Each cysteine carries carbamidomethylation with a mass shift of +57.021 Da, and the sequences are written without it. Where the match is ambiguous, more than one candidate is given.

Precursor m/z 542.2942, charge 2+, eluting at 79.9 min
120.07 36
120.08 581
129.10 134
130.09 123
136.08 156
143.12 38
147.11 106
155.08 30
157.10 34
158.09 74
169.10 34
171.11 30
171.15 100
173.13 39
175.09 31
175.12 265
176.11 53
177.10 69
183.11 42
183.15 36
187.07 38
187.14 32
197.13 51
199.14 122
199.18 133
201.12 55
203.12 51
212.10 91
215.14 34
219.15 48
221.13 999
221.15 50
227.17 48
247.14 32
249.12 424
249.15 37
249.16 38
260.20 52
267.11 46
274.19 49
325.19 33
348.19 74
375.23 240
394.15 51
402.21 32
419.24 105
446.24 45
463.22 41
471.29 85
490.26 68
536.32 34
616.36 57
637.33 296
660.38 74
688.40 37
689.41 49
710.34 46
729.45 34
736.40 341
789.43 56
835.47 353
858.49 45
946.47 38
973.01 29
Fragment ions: y1 +R 175.12 | y2 +V 274.19 | y3 +T 375.23 | y4 +D 490.26 | y5 +F 637.33 | y6 +V 736.40 | y7 +V 835.47 | b2 +TF 249.12 | b3 +V 348.19 | y1-NH3 158.09 | a2 221.13 | int VV-CO 171.15 | int TV-CO 173.13 | int TV-H2O 183.11 | int VV 199.14 | int TV 201.12 | int FV-CO 219.15 | int FV 247.14 | int VFDT 463.22 | imm. F 120.08
First choice: TFVVFDTVR, high, 99%
Modified residues: none; Formula: C51H78N12O14; Explained intensity: 63%; Bond coverage: 7 of 8; Observed mass: 1082.574 Da; Residues the ladder does not order: T1-F2

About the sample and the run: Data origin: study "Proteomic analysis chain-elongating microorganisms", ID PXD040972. A chain-elongating enrichment culture dominated by Clostridium kluyveri was grown in batch bioreactors with ethanol as the only substrate (or with added acetate or butyrate) to test whether the catabolic stoichiometry shifts, for example to direct ethanol-to-hexanoate conversion. Whole-cell shotgun proteomics compared biomass from the inoculum with samples taken at the start of later metabolic phases of the ethanol-only batch, each injected in technical replicate. The digestion used trypsin. Fragmentation: HCD; instrument: Q Exactive.